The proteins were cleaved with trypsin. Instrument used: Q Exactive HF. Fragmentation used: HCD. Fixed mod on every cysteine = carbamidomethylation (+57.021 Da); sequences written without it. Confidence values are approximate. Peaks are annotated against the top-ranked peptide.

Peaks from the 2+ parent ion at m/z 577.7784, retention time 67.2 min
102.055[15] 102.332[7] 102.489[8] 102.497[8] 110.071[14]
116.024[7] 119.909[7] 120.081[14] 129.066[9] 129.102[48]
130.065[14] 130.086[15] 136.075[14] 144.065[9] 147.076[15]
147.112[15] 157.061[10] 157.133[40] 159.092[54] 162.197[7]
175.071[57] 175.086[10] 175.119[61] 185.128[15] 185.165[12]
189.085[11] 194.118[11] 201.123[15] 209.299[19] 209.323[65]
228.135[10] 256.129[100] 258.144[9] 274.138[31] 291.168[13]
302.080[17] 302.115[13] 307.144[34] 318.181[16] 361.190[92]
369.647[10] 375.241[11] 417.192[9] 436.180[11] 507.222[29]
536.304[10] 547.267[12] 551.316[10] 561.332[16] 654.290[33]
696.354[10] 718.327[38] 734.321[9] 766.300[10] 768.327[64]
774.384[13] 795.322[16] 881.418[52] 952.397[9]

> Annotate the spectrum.
mz,ion
147.112,y1 +K
307.144,y2 +C
436.180,y3 +E
507.222,y4 +A
654.290,y5 +F
768.327,y6 +N
881.418,y7 +L
175.071,b2 +SS
274.138,b3 +V
129.102,y1-H2O
130.086,y1-NH3
157.061,b2-H2O
256.129,b3-H2O
147.076,a2
102.055,immonium E
120.081,immonium F

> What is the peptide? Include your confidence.
SSVLNFAECK [99%]

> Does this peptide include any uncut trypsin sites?
No missed sites.